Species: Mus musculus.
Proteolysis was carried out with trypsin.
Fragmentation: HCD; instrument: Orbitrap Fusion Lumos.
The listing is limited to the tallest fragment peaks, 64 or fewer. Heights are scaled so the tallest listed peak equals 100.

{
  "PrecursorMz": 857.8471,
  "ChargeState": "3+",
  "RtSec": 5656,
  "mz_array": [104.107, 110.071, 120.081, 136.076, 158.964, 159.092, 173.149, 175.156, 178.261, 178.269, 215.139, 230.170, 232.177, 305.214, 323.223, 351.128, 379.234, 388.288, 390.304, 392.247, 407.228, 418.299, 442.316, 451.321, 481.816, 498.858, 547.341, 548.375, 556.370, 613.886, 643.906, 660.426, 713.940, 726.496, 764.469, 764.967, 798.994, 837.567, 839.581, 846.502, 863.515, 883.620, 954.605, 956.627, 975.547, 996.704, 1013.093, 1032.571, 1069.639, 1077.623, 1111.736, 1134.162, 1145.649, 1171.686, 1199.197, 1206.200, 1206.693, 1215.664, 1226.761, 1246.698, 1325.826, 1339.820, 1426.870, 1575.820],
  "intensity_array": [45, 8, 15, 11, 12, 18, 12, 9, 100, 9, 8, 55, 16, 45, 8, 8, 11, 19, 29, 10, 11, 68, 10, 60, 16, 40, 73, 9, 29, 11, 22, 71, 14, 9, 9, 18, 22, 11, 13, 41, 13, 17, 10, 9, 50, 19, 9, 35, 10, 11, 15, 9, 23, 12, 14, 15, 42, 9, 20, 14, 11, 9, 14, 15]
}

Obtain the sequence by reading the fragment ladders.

With a charge of 3+, the precursor at m/z 857.8471 amounts to 2570.519 Da as a neutral molecule.

The y-ion series, read from the C-terminus, with a start of 19.018 (water plus a proton):
y1 451.321: +432.303 = K(+304.21)
y2 883.620: +432.299 = K(+304.21)
y3 996.704: +113.084 = L/I
y4 1111.736: +115.032 = D
y5 1226.761: +115.025 = D
y6 1325.826: +99.065 = V
y7 1426.870: +101.044 = T
Delta (MH+ - last y): 1144.66 = a gap, left open

Take a proton (1.007) as the start and read the b series from the N-terminus:
b1 418.299: +417.292 = L/I with the terminal +304.21
b2 547.341: +129.042 = E
b3 660.426: +113.085 = L/I
b4 846.502: +186.076 = W
b5 975.547: +129.045 = E
b6 1032.571: +57.024 = G
b7 1145.649: +113.078 = L/I
b8 1246.698: +101.049 = T
b? 1575.820: +329.122 = a gap, left open
From the last b ion up to MH+ less water: 977.70 = a gap, left open

[+304.2071]-IELWEGLTVDDIK[+304.2071]K[+304.2071] matches; calculated mass 2570.514 Da. The ladders do not distinguish L from I.

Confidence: confident, 99%
Identified fragments:
451.321 → y1
883.620 → y2
442.316 → y2^2+
996.704 → y3
498.858 → y3^2+
1111.736 → y4
556.370 → y4^2+
1226.761 → y5
613.886 → y5^2+
1325.826 → y6
1426.870 → y7
713.940 → y7^2+
798.994 → y9^2+
863.515 → y10^2+
1013.093 → y12^2+
1077.623 → y13^2+
418.299 → b1
547.341 → b2
660.426 → b3
846.502 → b4
975.547 → b5
1032.571 → b6
1145.649 → b7
1246.698 → b8
1575.820 → b11
390.304 → a1
215.139 → int LT
159.092 → Imm-W
305.214 → cleaved tag